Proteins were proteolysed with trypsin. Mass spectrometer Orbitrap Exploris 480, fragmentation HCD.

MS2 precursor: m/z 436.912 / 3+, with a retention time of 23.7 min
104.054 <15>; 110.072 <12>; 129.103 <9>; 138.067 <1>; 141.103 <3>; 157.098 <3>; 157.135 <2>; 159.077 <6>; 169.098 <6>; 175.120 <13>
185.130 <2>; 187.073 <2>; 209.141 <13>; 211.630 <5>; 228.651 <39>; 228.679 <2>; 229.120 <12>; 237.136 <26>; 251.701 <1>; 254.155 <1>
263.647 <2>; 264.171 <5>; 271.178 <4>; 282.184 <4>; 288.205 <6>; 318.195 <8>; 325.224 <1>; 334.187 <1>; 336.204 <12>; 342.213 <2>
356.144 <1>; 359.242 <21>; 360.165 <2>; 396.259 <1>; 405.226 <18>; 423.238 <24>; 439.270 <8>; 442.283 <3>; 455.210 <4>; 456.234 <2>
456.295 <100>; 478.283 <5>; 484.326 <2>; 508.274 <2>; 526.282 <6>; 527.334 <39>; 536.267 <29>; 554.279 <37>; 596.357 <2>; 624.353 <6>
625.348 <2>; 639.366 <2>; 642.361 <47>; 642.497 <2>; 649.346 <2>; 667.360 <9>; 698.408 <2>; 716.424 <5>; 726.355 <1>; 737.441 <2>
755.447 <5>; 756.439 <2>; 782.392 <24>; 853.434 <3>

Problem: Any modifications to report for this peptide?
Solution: None.

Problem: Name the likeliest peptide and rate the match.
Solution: HVVSMLDAPALR (confidence 99%)

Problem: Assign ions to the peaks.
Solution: 175.120: y1 | 288.205: y2 | 359.242: y3 | 456.295: y4 | 228.651: y4++ | 527.334: y5 | 264.171: y5++ | 642.361: y6 | 755.447: y7 | 237.136: b2 | 336.204: b3 | 423.238: b4 | 554.279: b5 | 667.360: b6 | 334.187: b6++ | 782.392: b7 | 853.434: b8 | 271.178: y2-NH3 | 342.213: y3-NH3 | 439.270: y4-NH3 | 624.353: y6-H2O | 737.441: y7-H2O | 318.195: b3-H2O | 405.226: b4-H2O | 536.267: b5-H2O | 209.141: a2 | 526.282: a5 | 639.366: a6 | 141.103: int(AP-CO) | 157.135: int(AL-CO) | 159.077: int(DA-CO) | 169.098: int(AP) | 185.130: int(AL) | 187.073: int(DA) | 229.120: int(LD) | 282.184: int(PAL) | 104.054: Imm-M | 110.072: Imm-H

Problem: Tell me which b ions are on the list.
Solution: b2, b3, b4, b5, b6, b7 and b8.

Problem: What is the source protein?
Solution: Formate-dependent phosphoribosylglycinamide formyltransferase (purT, A0A4P6HHF1, Solidesulfovibrio carbinolicus), residues 57 to 68.